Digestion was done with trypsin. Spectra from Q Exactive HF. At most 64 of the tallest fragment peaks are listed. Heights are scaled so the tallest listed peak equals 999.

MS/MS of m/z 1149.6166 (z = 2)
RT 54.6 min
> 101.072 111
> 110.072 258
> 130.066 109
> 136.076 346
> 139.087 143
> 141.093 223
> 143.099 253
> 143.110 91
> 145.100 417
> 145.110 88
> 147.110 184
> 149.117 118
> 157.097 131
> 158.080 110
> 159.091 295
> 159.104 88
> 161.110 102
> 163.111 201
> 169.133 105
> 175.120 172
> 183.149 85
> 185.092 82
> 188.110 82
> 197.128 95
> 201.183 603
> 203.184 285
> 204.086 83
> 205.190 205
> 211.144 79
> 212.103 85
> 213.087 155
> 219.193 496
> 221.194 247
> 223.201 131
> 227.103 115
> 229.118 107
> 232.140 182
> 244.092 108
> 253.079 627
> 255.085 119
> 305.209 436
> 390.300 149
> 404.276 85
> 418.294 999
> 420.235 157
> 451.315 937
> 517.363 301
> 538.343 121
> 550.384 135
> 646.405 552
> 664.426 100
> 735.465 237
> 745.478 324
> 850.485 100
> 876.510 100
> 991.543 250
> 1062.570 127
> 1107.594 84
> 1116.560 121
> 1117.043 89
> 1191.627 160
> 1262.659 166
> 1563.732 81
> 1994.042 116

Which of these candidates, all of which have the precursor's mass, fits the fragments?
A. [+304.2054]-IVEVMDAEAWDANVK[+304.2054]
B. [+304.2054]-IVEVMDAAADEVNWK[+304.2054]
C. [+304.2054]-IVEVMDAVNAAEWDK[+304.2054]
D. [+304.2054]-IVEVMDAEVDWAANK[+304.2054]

Choose A, [+304.2054]-IVEVMDAEAWDANVK[+304.2054].

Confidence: 99%
Fragment assignments: 451.315 y1 | 550.384 y2 | 664.426 y3 | 735.465 y4 | 850.485 y5 | 1107.594 y7 | 418.294 b1 | 517.363 b2 | 646.405 b3 | 745.478 b4 | 876.510 b5 | 991.543 b6 | 1062.570 b7 | 1191.627 b8 | 1262.659 b9 | 390.300 a1 | 159.091 imm W | 305.209 tag ion